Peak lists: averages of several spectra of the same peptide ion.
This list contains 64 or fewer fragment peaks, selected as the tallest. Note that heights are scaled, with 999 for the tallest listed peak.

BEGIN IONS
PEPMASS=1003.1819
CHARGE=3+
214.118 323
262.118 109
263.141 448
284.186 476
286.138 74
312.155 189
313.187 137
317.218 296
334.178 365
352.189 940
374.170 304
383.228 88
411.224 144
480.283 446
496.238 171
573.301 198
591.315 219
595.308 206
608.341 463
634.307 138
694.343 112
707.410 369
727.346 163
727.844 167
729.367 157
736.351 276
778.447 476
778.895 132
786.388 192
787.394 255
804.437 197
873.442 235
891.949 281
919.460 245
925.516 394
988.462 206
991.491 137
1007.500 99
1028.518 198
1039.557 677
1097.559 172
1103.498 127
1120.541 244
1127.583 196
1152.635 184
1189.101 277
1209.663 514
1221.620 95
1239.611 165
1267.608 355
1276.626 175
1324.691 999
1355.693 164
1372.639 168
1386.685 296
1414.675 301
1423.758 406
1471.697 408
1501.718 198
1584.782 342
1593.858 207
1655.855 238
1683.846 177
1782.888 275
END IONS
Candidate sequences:
1. VGGVATYRN[+0.9840]SNFFGLVDGLNFAVQYLGK: fairly confident
2. VGGVATYRNSN[+0.9840]FFGLVDGLNFAVQYLGK: doubtful
PTMs: deamidation on N9; Protein match: Outer membrane porin F (ompF, P02931); Residues: 155-182; Order not fixed by the main ion series: V1-G3, A5-R8, S10-N11, L26-K28
Fragment annotation for the leading candidate:
214.118: b3
262.118: int(NF)
286.138: int(DGL)
313.187: b4
317.218: y3
334.178: int(YLG)
480.283: y4
591.315: y5-NH3
608.341: y5
634.307: b12^2+
707.410: y6
727.346: b14-H2O^2+
727.844: b14-NH3^2+
736.351: b14^2+
778.447: y7
804.437: b8
919.460: b9
925.516: y8
1039.557: y9
1120.541: b11
1152.635: y10
1209.663: y11
1239.611: a12
1267.608: b12
1324.691: y12
1386.685: a13
1414.675: b13
1423.758: y13
1471.697: b14
1584.782: b15
1593.858: y15
1655.855: a16
1683.846: b16

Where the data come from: The material is from Escherichia coli. Spectra were acquired by HCD fragmentation.